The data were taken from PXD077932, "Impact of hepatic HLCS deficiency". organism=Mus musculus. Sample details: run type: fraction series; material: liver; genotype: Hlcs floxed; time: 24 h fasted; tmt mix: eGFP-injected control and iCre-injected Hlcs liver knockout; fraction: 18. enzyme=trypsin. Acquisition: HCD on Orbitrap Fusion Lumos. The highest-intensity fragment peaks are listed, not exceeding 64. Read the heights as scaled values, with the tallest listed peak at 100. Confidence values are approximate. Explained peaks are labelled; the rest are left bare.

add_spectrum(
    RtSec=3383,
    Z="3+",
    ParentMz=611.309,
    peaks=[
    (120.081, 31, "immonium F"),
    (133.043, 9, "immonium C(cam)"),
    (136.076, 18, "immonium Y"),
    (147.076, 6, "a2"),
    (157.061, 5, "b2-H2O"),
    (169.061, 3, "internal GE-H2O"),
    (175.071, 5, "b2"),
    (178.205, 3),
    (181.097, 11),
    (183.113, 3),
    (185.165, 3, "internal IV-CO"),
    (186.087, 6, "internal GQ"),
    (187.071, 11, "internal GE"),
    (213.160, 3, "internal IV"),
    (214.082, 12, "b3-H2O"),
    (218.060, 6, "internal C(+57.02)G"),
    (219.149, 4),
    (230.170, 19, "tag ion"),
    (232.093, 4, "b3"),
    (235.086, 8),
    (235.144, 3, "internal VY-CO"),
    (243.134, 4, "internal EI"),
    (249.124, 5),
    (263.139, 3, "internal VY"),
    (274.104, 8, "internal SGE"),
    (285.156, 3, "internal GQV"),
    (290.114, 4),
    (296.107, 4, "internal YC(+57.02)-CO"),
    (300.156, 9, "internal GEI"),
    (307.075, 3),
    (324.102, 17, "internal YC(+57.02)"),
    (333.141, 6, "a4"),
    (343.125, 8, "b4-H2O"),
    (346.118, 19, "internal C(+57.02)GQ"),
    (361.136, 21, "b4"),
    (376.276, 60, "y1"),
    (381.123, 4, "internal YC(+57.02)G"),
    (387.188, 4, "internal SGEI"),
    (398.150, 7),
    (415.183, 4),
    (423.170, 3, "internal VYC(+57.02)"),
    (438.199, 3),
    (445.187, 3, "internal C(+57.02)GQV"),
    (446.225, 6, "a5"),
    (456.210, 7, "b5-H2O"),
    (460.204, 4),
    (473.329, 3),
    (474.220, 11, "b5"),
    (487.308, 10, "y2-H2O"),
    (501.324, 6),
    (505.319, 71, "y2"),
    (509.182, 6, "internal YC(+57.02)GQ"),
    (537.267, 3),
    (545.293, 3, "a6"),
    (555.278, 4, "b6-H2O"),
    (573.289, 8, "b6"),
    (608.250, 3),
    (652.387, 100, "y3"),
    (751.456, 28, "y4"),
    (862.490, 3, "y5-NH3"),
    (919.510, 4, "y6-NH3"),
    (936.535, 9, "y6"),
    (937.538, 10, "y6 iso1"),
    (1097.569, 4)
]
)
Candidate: SSGEIVYC(+57.02)GQVFEK(+229.16) 99%
PTMs: carbamidomethylation on C8 and a TMT 6/10/11-plex tag on K14
Molecular formula: C78[13C]4H127N18[15N]O26S
Bond coverage: 10 of 13
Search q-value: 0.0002
Protein: Large ribosomal subunit protein eL20 (Rpl18a, P62717)
Species: Mus musculus
Measured neutral mass: 1830.905 Da
Order not fixed by the main ion series: Y7-C8, G9-Q10